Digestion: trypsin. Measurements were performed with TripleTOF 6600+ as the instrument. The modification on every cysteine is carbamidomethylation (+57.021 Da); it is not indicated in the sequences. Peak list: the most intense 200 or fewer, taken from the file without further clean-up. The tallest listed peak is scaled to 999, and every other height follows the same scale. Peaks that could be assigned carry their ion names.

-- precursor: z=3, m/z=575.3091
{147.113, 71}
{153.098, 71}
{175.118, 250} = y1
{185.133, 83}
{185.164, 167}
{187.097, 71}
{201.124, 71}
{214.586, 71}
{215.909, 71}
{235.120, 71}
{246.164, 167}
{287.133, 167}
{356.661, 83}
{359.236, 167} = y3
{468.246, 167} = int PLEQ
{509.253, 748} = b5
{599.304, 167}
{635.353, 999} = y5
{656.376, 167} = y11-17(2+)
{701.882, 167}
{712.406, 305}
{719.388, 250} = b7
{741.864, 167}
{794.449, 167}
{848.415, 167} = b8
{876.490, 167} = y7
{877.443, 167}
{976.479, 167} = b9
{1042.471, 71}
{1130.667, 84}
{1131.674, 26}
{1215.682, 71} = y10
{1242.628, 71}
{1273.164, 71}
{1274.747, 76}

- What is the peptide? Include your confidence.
    HSGNIPLEQIFEIAR (confidence 99%)

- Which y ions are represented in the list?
  y1, y3, y5, y7 and y10.